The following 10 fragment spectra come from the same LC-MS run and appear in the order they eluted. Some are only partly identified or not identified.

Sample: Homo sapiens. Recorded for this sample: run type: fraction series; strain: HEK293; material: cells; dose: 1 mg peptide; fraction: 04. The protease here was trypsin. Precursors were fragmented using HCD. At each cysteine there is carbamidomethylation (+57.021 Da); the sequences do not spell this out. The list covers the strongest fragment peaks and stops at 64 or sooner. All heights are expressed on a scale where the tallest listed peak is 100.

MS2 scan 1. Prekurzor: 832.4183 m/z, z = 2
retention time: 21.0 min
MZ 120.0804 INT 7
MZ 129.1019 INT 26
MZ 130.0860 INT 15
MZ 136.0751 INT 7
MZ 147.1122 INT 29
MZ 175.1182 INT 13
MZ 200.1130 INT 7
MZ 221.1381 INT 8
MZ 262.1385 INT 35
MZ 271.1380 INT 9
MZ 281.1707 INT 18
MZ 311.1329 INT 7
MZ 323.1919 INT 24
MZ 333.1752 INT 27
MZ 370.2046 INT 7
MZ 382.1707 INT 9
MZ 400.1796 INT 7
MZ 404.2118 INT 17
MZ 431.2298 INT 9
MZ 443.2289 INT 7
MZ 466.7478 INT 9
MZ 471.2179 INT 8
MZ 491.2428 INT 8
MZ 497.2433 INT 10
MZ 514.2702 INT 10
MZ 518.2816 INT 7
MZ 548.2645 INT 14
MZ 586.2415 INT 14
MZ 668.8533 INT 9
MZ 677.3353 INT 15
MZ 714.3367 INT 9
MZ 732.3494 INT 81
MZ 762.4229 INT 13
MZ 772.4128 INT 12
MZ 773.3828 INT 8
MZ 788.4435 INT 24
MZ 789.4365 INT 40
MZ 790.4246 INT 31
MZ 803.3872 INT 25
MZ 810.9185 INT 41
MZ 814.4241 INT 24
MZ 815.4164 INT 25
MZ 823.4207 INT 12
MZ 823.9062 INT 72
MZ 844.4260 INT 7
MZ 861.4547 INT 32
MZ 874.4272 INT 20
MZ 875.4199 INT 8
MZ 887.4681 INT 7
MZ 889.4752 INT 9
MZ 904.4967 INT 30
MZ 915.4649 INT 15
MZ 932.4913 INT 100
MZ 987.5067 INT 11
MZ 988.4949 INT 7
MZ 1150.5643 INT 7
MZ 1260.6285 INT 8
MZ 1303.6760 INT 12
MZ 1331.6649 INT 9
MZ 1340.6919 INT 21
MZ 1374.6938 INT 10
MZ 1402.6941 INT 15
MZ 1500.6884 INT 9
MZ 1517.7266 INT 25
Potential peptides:
1) (+43.01)-RSGVAYIAAPSGSAADK 0.99
Neutral mass: 1662.822 Da
Assignments:
y(1) 147.11
y(2) 262.14
y(3) 333.18
y(4) 404.21
y(5) 491.24
y(6) 548.26
y(8) 732.35
y(9) 803.39
y(10) 874.43
y(11) 987.51
y(12) 1150.56
b(1) 200.11
b(4) 443.23
b(5) 514.27
b(6) 677.34
b(8) 861.45
b(8) 2+ 431.23
b(9) 932.49
b(9) 2+ 466.75
b(13) 1260.63
b(14) 1331.66
b(15) 1402.69
b(16) 1517.73
y(1)-H2O 129.10
y(1)-NH3 130.09
y(8)-H2O 714.34
b(5)-NH3 497.24
b(7)-H2O 772.41
b(7)-NH3 773.38
b(8)-NH3 844.43
b(9)-NH3 915.46
b(16)-NH3 1500.69
a(9) 904.50
a(14) 1303.68
p-H2O 2+ 823.42
p-NH3 2+ 823.91
int PSGSA 400.18
int PSGSAA 471.22
Imm-Y 136.08

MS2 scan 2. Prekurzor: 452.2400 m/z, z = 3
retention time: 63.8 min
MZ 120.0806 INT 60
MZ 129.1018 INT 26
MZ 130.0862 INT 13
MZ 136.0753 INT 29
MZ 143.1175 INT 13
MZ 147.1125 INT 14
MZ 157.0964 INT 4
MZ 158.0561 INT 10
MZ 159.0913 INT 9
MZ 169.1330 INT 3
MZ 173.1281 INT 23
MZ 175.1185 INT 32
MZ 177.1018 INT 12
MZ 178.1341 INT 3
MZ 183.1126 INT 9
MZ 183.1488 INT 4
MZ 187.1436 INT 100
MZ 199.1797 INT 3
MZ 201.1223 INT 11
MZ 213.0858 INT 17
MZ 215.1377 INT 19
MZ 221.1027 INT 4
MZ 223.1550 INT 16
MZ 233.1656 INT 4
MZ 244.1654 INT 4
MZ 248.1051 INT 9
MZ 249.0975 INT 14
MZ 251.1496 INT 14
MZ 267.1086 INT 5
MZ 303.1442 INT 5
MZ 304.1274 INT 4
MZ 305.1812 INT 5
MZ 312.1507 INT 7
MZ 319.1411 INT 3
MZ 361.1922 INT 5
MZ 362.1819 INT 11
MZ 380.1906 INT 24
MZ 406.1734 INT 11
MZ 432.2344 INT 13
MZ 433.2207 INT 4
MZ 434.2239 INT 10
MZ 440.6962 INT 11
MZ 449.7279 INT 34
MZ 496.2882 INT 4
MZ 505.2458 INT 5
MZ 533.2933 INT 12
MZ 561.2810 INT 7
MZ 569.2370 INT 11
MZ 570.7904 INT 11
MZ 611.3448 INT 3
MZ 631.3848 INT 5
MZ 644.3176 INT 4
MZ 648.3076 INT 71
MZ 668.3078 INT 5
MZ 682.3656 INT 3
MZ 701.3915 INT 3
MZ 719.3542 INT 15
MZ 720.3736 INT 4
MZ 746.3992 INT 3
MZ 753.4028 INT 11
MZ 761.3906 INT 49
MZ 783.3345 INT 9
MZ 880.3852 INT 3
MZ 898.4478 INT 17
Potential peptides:
1) TILQ(+0.98)HLSEAWR 0.99
Neutral mass: 1353.698 Da
Assignments:
y(1) 175.12
y(2) 361.19
y(3) 432.23
y(4) 561.28
y(5) 648.31
y(6) 761.39
y(7) 898.45
y(7) 2+ 449.73
y(9) 2+ 570.79
b(2) 215.14
y(8)-H2O 2+ 505.25
a(2) 187.14
int LS-CO 173.13
int LS-H2O 183.11
int LS 201.12
int HL-CO 223.16
int HL 251.15
int Q(+0.98)H 267.11
int LQ(+0.98)H 380.19
Imm-W 159.09

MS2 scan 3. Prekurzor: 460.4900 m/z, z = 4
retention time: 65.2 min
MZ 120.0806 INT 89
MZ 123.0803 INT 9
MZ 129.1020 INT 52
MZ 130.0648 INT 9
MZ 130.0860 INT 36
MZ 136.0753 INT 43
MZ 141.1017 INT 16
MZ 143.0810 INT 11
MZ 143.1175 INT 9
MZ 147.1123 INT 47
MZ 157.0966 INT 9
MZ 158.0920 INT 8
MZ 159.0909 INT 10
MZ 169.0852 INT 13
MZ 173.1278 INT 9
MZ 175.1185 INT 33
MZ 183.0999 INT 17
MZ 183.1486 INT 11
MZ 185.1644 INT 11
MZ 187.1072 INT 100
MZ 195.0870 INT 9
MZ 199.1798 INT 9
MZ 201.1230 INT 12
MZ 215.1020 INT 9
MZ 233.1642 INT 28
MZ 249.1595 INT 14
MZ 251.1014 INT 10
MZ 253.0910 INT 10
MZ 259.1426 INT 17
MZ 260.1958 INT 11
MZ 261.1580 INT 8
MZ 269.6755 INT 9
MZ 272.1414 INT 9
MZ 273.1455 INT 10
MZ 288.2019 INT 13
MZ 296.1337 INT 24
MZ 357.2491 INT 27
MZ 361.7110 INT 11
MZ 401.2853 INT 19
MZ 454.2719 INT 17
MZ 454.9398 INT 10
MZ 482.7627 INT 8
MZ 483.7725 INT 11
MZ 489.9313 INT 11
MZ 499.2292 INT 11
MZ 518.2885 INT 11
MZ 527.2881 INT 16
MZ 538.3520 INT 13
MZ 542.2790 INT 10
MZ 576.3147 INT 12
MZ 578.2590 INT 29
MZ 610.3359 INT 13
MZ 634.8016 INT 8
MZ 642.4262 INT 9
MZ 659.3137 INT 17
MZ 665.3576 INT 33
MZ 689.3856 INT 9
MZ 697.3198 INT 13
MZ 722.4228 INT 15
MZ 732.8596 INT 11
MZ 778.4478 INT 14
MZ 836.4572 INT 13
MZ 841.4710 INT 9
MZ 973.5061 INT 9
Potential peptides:
1) N(+0.98)VTGHYISPFHDIPLK 0.99
Neutral mass: 1837.931 Da
Assignments:
y(1) 147.11
y(2) 260.20
y(3) 357.25
y(6) 722.42
y(6) 2+ 361.71
y(8) 2+ 483.77
y(9) 2+ 527.29
y(11) 2+ 665.36
b(2) 215.10
y(1)-H2O 129.10
y(1)-NH3 130.09
y(9)-H2O 2+ 518.29
a(2) 187.11
int VT-CO 173.13
int GH 195.09
int VT 201.12
int HD 253.09
int TGH 296.13
Imm-F 120.08
Imm-Y 136.08

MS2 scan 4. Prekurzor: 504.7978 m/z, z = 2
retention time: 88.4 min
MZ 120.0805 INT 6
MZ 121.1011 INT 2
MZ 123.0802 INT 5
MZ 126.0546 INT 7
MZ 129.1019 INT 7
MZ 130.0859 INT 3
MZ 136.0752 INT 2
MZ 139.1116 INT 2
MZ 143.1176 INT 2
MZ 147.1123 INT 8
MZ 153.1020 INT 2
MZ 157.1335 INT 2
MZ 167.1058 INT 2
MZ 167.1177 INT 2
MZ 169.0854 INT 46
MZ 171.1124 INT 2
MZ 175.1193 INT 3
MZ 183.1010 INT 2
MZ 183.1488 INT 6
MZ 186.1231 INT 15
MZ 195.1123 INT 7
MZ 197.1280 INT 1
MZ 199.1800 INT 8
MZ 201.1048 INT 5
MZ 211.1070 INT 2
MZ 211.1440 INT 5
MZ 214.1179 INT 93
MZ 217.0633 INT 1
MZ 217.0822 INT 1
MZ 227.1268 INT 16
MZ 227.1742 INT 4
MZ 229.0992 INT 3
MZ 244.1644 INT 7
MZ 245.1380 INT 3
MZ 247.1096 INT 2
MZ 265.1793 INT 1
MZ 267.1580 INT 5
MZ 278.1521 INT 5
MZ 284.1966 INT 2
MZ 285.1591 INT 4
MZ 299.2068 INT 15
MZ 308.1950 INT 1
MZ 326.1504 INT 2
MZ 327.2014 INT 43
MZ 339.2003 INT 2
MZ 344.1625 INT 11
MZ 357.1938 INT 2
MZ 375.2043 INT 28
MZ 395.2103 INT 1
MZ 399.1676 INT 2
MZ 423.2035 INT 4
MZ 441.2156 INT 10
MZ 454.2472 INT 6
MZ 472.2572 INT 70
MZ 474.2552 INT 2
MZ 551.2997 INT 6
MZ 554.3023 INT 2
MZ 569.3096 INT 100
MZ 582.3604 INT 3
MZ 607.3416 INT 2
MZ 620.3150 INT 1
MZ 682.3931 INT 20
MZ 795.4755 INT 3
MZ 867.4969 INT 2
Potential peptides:
1) (+43.01)-GLLLPPPMK 0.99
Neutral mass: 1007.581 Da
Assignments:
y(1) 147.11
y(2) 278.15
y(3) 375.20
y(4) 472.26
y(5) 569.31
y(5) 2+ 285.16
y(6) 682.39
y(7) 795.48
b(2) 214.12
b(3) 327.20
y(1)-H2O 129.10
y(1)-NH3 130.09
y(3)-H2O 357.19
y(4)-H2O 454.25
a(2) 186.12
a(3) 299.21
int PP-CO 167.12
int LP-CO 183.15
int PP 195.11
int LL-CO 199.18
int PM-CO 201.10
int LP 211.14
int LL 227.17
int PM 229.10
int LPP 308.20
int PPM 326.15
int PPPM 423.20

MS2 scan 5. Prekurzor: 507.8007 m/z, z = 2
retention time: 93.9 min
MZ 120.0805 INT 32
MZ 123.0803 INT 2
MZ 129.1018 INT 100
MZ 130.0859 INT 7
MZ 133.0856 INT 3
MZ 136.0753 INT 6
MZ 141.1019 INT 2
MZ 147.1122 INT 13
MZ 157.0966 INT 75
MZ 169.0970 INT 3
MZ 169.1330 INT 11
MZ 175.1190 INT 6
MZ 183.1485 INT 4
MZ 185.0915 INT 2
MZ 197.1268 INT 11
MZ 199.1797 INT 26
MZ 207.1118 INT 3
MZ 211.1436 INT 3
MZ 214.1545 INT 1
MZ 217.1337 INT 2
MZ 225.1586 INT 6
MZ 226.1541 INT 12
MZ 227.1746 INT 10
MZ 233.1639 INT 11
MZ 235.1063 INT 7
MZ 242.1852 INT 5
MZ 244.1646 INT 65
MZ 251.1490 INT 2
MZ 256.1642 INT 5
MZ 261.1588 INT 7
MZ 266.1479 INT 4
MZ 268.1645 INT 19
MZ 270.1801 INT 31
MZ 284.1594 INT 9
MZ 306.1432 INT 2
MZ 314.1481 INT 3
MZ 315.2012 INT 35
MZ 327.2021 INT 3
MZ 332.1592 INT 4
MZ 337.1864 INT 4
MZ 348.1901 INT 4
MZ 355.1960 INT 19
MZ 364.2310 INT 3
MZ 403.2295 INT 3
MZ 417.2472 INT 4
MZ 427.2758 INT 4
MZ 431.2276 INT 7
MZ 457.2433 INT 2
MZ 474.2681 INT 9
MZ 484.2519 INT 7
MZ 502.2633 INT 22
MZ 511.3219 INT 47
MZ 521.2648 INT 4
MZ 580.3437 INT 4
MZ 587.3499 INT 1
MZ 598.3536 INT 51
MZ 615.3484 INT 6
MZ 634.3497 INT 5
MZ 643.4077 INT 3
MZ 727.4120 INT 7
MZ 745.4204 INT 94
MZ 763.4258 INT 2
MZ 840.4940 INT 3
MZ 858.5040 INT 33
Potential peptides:
1) (+43.01)-IIFSPVAPK 0.99
Neutral mass: 1013.587 Da
Assignments:
y(1) 147.11
y(2) 244.16
y(3) 315.20
y(5) 511.32
y(5) 2+ 256.16
y(6) 598.35
y(7) 745.42
y(8) 858.50
b(1) 157.10
b(2) 270.18
b(3) 417.25
y(1)-NH3 130.09
y(2)-H2O 226.15
y(6)-H2O 580.34
y(7)-H2O 727.41
y(8)-H2O 840.49
a(1) 129.10
a(2) 242.19
int AP-CO 141.10
int AP 169.10
int PV-CO 169.13
int SP 185.09
int PV 197.13
int FS-CO 207.11
int IF-CO 233.16
int FS 235.11
int IF 261.16
int SPV-H2O 266.15
int PVA 268.16
int SPV 284.16
int FSP-H2O 314.15
int FSP 332.16
int IFS 348.19
int SPVA 355.20
int FSPV 431.23
Imm-F 120.08

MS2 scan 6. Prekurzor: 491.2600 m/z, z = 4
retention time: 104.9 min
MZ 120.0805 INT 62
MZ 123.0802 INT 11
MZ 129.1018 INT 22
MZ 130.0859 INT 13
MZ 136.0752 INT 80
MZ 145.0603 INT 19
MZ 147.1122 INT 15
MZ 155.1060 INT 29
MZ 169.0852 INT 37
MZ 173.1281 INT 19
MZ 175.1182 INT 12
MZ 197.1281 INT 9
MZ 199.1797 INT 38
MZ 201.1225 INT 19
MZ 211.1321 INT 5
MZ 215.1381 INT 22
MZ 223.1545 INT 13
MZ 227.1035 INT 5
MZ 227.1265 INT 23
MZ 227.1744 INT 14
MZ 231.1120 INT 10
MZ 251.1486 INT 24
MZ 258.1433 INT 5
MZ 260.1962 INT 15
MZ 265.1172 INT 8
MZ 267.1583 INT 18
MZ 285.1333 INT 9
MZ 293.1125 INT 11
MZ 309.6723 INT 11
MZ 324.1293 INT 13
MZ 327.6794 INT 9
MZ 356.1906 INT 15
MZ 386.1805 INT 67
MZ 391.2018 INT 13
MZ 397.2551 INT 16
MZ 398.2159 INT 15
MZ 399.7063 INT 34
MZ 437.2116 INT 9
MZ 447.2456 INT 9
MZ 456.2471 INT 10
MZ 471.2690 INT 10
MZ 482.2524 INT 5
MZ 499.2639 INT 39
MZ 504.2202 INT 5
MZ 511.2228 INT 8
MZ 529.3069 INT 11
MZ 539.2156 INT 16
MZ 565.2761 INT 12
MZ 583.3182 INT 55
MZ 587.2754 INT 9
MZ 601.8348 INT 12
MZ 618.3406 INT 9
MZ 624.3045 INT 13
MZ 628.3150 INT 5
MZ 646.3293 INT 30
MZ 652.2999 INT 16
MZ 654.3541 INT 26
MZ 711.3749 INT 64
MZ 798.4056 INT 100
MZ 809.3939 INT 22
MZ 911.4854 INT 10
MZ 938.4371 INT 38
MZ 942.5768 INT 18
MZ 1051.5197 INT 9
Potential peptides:
1) TFHIFYQLLSGAGEHLK with an M+1 precursor 0.55
2) TFHIFYQ(+0.98)LLSGAGEHLK 0.30
Neutral mass: 1961.011 Da (M+1 peak)
Assignments for the first candidate:
y(1) 147.11
y(2) 260.20
y(3) 397.26
y(5) 583.32
y(6) 654.35
y(6) 2+ 327.68
y(7) 711.37
y(7) 2+ 356.19
y(8) 798.41
y(8) 2+ 399.71
y(9) 911.49
y(9) 2+ 456.25
b(3) 386.18
b(4) 499.26
b(5) 646.33
b(6) 809.39
y(1)-H2O 129.10
y(1)-NH3 130.09
y(9)-H2O 2+ 447.25
b(2)-H2O 231.11
b(5)-H2O 628.32
a(4) 471.27
a(5) 618.34
int SG 145.06
int LS-CO 173.13
int LL-CO 199.18
int LS 201.12
int HI-CO 223.15
int LL 227.17
int HI 251.15
int LSG 258.14
int FH 285.13
int GEH 324.13
int FHI 398.22
int GEHL 437.21
Imm-F 120.08
Imm-Y 136.08

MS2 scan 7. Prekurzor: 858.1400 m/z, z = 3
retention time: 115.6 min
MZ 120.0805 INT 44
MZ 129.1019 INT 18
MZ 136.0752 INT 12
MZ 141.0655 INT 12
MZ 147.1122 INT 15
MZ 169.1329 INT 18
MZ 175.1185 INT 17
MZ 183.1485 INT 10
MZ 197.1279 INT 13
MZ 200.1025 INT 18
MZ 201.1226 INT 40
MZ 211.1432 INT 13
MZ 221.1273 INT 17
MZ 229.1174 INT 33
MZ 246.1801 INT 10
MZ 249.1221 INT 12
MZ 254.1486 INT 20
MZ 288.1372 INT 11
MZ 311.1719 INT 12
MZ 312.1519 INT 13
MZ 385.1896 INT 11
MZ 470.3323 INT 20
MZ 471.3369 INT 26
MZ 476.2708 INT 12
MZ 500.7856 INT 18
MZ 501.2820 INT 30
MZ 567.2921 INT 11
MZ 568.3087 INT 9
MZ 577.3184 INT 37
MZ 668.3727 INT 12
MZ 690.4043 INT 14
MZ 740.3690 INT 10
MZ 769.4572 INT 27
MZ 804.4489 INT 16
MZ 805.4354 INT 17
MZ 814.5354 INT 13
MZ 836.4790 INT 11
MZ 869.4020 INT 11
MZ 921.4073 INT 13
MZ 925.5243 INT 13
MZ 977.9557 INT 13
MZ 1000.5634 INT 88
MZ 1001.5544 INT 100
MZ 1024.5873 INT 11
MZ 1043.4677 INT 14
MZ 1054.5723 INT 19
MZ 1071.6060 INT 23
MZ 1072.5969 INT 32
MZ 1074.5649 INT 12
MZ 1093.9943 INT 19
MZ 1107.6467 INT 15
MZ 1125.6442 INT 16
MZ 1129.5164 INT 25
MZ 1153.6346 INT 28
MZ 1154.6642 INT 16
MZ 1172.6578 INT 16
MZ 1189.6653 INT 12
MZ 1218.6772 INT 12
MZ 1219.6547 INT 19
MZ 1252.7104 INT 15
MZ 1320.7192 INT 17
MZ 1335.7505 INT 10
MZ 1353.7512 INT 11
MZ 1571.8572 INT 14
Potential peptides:
1) VETGILRPGMVVTFAPVN(+0.98)ITTEVK 0.90
2) VETGILRPGMVVTFAPVNITTEVK with an M+1 precursor 0.10
Neutral mass: 2571.398 Da
Assignments for the first candidate:
y(1) 147.11
y(2) 246.18
y(4) 476.27
y(5) 577.32
y(6) 690.40
y(7) 805.44
y(9) 1001.55
y(9) 2+ 501.28
y(10) 1072.60
y(11) 1219.65
y(12) 1320.72
y(22) 2+ 1172.66
b(2) 229.12
b(7) 769.46
b(10) 1054.57
b(11) 1153.63
b(12) 1252.71
b(13) 1353.75
b(15) 1571.86
y(1)-H2O 129.10
b(3)-H2O 312.15
b(11)-H2O 2+ 568.31
b(13)-H2O 1335.75
b(13)-H2O 2+ 668.37
a(2) 201.12
a(11) 1125.64
int PV-CO 169.13
int PV 197.13
int TF-CO 221.13
int TF 249.12
int GMV 288.14
int PGMV 385.19
Imm-F 120.08

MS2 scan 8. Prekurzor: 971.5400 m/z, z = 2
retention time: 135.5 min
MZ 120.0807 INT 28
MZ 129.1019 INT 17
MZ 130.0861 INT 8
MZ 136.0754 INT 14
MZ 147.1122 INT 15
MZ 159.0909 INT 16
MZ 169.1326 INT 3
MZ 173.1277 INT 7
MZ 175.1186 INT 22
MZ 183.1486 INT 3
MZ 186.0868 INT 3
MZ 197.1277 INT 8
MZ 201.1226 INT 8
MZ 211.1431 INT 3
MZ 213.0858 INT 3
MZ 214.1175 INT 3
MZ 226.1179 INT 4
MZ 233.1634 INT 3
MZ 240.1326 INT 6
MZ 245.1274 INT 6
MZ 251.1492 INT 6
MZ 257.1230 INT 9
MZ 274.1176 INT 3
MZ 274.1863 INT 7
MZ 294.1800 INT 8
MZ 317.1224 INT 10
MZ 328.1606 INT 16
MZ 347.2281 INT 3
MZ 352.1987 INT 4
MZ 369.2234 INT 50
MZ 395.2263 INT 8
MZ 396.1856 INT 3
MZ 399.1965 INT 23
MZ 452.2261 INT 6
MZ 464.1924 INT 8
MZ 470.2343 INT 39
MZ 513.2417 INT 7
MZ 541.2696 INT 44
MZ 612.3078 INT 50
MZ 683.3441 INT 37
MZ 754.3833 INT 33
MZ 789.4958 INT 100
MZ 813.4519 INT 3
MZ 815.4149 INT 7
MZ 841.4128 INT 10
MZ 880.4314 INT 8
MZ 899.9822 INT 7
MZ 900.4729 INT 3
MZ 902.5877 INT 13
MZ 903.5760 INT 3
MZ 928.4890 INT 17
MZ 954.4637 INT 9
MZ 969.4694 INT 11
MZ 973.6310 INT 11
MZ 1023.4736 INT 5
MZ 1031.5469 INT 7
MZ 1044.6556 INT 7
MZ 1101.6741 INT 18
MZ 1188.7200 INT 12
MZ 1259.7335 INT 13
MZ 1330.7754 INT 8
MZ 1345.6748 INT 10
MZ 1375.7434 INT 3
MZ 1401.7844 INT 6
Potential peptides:
1) (+43.01)-AAAAAAAAAASGAAIPPLIPPR 0.99
Neutral mass: 1941.065 Da
Assignments:
y(1) 175.12
y(3) 369.22
y(7) 789.50
y(8) 902.59
y(10) 1044.66
y(11) 1101.67
y(12) 1188.72
y(13) 1259.73
y(14) 1330.78
b(2) 186.09
b(3) 257.12
b(4) 328.16
b(5) 399.20
b(6) 470.23
b(7) 541.27
b(8) 612.31
b(9) 683.34
b(10) 754.38
b(11) 841.41
b(13) 969.47
y(3)-NH3 352.20
b(6)-H2O 452.23
b(12)-H2O 880.43
int IP-CO 183.15
int IP 211.14
int AAA 214.12

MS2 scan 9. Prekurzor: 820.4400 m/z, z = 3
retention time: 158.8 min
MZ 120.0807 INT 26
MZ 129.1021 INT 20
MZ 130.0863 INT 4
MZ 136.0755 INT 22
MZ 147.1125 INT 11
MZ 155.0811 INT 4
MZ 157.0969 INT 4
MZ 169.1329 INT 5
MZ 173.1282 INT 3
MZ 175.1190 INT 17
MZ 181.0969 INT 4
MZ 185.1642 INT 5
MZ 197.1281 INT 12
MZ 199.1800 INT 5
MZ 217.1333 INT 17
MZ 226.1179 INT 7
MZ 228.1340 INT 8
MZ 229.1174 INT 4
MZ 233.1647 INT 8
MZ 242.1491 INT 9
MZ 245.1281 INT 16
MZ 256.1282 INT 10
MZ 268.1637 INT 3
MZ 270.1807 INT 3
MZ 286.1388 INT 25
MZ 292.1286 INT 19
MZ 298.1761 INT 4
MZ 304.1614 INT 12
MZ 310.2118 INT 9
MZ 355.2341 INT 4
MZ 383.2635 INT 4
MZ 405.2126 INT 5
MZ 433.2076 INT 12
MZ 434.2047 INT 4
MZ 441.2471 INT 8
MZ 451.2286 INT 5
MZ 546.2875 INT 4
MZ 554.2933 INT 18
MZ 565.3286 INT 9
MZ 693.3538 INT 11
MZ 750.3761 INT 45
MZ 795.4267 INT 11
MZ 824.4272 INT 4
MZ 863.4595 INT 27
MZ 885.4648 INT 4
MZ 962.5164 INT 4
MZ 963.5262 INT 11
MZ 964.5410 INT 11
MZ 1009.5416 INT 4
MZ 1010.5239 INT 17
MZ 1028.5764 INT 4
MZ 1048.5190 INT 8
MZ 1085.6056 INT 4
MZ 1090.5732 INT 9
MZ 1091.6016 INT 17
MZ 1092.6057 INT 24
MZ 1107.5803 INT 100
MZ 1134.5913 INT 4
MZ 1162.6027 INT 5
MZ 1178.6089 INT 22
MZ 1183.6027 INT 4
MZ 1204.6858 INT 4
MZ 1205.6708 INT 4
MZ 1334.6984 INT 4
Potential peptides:
1) ATTPVIMVGPGTGVAPFIGFIQ(+0.98)ER 0.90
Neutral mass: 2458.298 Da
Assignments:
y(1) 175.12
y(2) 304.16
y(3) 433.21
y(4) 546.29
y(5) 693.35
y(6) 750.38
y(7) 863.46
y(8) 1010.52
y(9) 1107.58
y(9) 2+ 554.29
y(10) 1178.61
y(12) 1334.70
y(15) 2+ 795.43
b(2)-H2O 155.08
b(3)-H2O 256.13
b(6)-H2O 565.33
int VG-CO 129.10
int VG 157.10
int PV-CO 169.13
int PV 197.13
int PF-CO 217.13
int GVA 228.13
int PF 245.13
int VAP 268.16
int TPV 298.18
int PVI 310.21
Imm-F 120.08

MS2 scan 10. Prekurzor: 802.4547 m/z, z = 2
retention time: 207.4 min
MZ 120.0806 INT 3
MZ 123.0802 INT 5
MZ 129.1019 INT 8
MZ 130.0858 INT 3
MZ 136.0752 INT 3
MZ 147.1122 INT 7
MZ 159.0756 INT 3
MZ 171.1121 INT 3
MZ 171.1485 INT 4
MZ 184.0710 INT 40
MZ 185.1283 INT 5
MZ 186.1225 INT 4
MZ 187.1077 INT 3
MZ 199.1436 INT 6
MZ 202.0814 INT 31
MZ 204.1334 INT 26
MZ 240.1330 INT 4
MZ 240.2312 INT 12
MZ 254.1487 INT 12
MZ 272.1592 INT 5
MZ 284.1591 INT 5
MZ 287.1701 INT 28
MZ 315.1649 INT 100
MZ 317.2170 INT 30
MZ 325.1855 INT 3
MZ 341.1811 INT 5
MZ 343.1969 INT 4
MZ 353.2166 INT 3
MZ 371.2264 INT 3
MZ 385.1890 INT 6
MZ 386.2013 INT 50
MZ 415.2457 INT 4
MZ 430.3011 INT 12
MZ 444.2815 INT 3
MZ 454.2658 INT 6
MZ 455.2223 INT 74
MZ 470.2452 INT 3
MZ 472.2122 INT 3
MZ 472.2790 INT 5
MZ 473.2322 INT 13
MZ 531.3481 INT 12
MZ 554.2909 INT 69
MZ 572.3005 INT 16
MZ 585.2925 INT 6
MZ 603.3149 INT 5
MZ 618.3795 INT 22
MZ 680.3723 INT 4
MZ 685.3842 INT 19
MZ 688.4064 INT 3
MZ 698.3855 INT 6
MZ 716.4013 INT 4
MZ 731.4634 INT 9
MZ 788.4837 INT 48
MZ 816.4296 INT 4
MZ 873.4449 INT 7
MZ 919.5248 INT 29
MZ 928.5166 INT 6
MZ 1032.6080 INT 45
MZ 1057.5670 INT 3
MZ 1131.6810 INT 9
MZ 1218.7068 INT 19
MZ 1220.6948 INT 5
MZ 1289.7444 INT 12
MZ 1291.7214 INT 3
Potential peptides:
1) (+43.01)-SALASVIMGLSTILGK 0.99
Neutral mass: 1602.895 Da
Assignments:
y(1) 147.11
y(2) 204.13
y(3) 317.22
y(4) 430.30
y(5) 531.35
y(6) 618.38
y(7) 731.46
y(8) 788.48
y(9) 919.52
y(10) 1032.61
y(11) 1131.68
y(12) 1218.71
y(13) 1289.74
b(2) 202.08
b(3) 315.16
b(4) 386.20
b(5) 473.23
b(6) 572.30
b(7) 685.38
b(8) 816.43
b(9) 873.44
y(1)-H2O 129.10
y(1)-NH3 130.09
y(2)-H2O 186.12
y(2)-NH3 187.11
b(2)-H2O 184.07
b(5)-H2O 455.22
b(6)-H2O 554.29
a(3) 287.17
int AS 159.08
int GL 171.11
int AL 185.13
int LAS-H2O 254.15
int LAS 272.16
int ALAS 343.20
int LASV 371.23